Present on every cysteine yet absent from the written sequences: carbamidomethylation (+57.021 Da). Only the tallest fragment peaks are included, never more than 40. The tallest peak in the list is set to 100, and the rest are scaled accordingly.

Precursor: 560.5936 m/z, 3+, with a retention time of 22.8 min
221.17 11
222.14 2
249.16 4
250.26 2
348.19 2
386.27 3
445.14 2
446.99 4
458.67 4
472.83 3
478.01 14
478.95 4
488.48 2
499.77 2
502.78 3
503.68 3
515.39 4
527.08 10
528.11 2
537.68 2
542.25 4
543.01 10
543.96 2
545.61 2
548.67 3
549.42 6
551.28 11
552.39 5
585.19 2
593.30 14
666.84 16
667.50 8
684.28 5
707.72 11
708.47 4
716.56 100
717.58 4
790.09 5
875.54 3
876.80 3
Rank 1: TFVM[Oxidation]GVNHNDYNPR (confidence 99%)
Mods: oxidation on M4
Monoisotopic mass: 1678.7522 Da
Error: +4.0 ppm
Intensity explained: 67%
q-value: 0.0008
Observed mass: 1678.759 Da
Order taken from the database: G5-V6, N7-D10, N12-R14
Labelled peaks:
221.17 11 a2
222.14 2 unassigned
249.16 4 b2
250.26 2 unassigned
348.19 2 b3
386.27 3 y3
445.14 2 unassigned
446.99 4 unassigned
458.67 4 unassigned
472.83 3 unassigned
478.01 14 y12 3+
478.95 4 unassigned
488.48 2 unassigned
499.77 2 unassigned
502.78 3 unassigned
503.68 3 unassigned
515.39 4 y8 2+
527.08 10 y13 3+
528.11 2 unassigned
537.68 2 unassigned
542.25 4 unassigned
543.01 10 unassigned
543.96 2 unassigned
545.61 2 unassigned
548.67 3 unassigned
549.42 6 y4
551.28 11 unassigned
552.39 5 unassigned
585.19 2 unassigned
593.30 14 y10 2+
666.84 16 y11 2+
667.50 8 unassigned
684.28 5 unassigned
707.72 11 y12-H2O 2+
708.47 4 unassigned
716.56 100 y12 2+
717.58 4 unassigned
790.09 5 y13 2+
875.54 3 unassigned
876.80 3 unassigned

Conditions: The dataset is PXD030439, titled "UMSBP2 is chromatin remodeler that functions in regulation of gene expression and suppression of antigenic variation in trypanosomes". Biological source: Trypanosoma brucei. Conditions of this sample: material: cell lysate; treatment: affinity pull-down with TbUMSBP2 bait; extract: high-salt eluate, SDS-PAGE gel band, tryptic digest. Protease for the digest: trypsin. The fragmentation method was CID, and the measurements were made on LTQ Orbitrap. MS2 resolution: low (0.5 m/z tolerance).